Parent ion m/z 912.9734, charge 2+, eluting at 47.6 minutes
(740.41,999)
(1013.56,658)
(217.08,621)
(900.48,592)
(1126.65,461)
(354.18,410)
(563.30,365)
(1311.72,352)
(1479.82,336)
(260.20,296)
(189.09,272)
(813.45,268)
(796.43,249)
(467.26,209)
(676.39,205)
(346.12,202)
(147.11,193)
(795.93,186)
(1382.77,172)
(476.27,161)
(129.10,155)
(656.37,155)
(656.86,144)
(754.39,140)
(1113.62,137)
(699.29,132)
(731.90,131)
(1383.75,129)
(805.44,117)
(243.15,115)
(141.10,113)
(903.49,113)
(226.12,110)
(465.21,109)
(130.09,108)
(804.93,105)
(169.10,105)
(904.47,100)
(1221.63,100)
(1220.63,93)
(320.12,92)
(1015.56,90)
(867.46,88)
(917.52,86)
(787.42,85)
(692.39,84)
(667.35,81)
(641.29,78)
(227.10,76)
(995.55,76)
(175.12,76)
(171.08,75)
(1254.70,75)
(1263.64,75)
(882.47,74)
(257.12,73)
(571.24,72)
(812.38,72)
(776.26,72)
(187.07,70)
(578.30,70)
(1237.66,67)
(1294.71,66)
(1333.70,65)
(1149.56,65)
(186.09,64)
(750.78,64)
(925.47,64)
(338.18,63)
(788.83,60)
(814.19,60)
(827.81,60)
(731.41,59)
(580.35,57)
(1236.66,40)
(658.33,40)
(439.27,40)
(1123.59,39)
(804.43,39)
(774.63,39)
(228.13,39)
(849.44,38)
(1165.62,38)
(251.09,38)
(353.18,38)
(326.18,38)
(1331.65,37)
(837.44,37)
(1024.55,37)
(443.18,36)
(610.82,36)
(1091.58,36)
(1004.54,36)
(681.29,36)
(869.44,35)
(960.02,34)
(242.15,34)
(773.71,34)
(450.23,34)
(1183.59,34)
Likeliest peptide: SEEPAGQILSHLSSELK (confident)
Calculated monoisotopic mass: 1823.9265 Da; Share of listed intensity explained: 72%; Bonds covered: 14 of 16; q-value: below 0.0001; Organism: Homo sapiens; Precursor neutral mass: 1823.932 Da; Stretches of unproven order: S1-E2, S14-E15
Ion assignments:
| m/z | ion |
|---|---|
| 147.11 | y(1) +K |
| 260.20 | y(2) +L |
| 476.27 | y(4) +SE |
| 563.30 | y(5) +S |
| 676.39 | y(6) +L |
| 813.45 | y(7) +H |
| 900.48 | y(8) +S |
| 1013.56 | y(9) +L |
| 1126.65 | y(10) +I |
| 1254.70 | y(11) +Q |
| 1311.72 | y(12) +G |
| 656.37 | y(12) 2+ |
| 1382.77 | y(13) +A |
| 1479.82 | y(14) +P |
| 740.41 | y(14) 2+ |
| 804.93 | y(15) 2+ +E |
| 217.08 | b(2) +SE |
| 346.12 | b(3) +E |
| 443.18 | b(4) +P |
| 571.24 | b(6) +AG |
| 699.29 | b(7) +Q |
| 812.38 | b(8) +I |
| 1149.56 | b(11) +LSH |
| 129.10 | y(1)-H2O |
| 130.09 | y(1)-NH3 |
| 882.47 | y(8)-H2O |
| 995.55 | y(9)-H2O |
| 1294.71 | y(12)-NH3 |
| 731.90 | y(14)-NH3 2+ |
| 795.93 | y(15)-H2O 2+ |
| 681.29 | b(7)-H2O |
| 1331.65 | b(13)-H2O |
| 189.09 | a(2) |
| 141.10 | int. PA-CO |
| 169.10 | int. PA |
| 186.09 | int. GQ |
| 226.12 | int. PAG |
| 227.10 | int. EP |
| 242.15 | int. QI |
| 257.12 | int. AGQ |
| 338.18 | int. LSH |
| 354.18 | int. PAGQ |
| 467.26 | int. PAGQI |
| 580.35 | int. PAGQIL |
| 796.43 | y(15)-H2O 2+ isotope |
| 805.44 | y(15) 2+ isotope |

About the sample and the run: Organism of origin: Homo sapiens. Conditions of this sample: strain: HEK293T; material: cells; treatment: paclitaxel (mitotic arrest); time: mitosis; medium: DMEM with 10% fetal bovine serum; extract: anti-FLAG immunoprecipitation, in-gel digest. The peptides result from digestion with trypsin. Tandem mass spectra were obtained on Q Exactive HF by means of HCD fragmentation.